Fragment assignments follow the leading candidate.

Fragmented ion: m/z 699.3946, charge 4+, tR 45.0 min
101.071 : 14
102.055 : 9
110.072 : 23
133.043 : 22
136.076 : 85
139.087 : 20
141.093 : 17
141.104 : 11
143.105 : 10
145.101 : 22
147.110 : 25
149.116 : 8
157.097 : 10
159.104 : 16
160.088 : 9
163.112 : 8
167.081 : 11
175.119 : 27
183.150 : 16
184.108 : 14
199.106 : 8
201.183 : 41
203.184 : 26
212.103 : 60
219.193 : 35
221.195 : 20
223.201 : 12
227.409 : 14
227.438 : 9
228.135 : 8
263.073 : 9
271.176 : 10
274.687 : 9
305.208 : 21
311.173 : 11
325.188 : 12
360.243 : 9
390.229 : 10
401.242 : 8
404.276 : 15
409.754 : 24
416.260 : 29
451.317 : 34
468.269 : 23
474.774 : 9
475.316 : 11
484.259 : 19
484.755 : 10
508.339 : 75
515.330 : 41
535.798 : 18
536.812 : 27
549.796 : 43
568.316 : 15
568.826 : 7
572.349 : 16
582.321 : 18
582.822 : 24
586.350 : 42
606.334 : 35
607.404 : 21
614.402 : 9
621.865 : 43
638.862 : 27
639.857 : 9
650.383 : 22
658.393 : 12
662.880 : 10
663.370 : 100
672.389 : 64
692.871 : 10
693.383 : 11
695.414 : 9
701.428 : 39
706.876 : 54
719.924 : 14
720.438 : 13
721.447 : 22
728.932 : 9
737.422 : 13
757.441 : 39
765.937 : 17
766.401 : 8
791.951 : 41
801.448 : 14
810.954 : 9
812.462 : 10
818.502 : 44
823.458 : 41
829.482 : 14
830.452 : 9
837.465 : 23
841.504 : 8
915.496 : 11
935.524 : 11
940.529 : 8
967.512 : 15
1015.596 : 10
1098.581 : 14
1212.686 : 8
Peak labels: imm C(cam) (133.043), imm Y (136.076), int GVA (228.135), intact tag (305.208), y5-NH3^2 (401.242), y5^2 (409.754), y1 (451.317), b1 (468.269), y6-NH3^2 (474.774), y2 (508.339), b4^2 (536.812), b5^2 (586.350), y3 (607.404), b6^2 (621.865), b7^2 (672.389), b8-H2O^2 (719.924), y4 (721.447), b8^2 (728.932), b9^2 (757.441), y5 (818.502), b10^2 (837.465), b12^2 (915.496), b3 (1015.596)
Putative peptide: [iTRAQ8plex]-YK[iTRAQ8plex]DGVATIGC[Carbamidomethyl]VGFPNVGK[iTRAQ8plex] [99%]
Chemical formula: C105[13C]21H204N31[15N]3O34S
Monoisotopic mass: 2793.5615 Da
Error: -4.4 ppm
Explained intensity: 32%
Source protein: Guanine nucleotide-binding protein-like 1 (GNL1, A0A452FB45)
Position in protein: 356-373
Organism: Capra hircus
Neutral mass: 2793.549 Da
Probably mixed in: [iTRAQ8plex]-TRPEFYLNSYM[Oxidation]DQQSVVGAIR (4+, m/z 699.35): y1 (175.119), y4 (416.260), y5 (515.330), y7 (701.428), y8 (829.482), b5 (935.524), b6 (1098.581)

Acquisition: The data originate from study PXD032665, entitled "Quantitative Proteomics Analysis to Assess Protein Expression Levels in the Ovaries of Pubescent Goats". The sample under study is from Capra hircus. Sample conditions: strain: Anhui white goat; material: ovary; itraq mix: prepubertal and pubertal ovaries. The peptides come from proteins digested with trypsin. The experiment used Q Exactive HF as its mass spectrometer.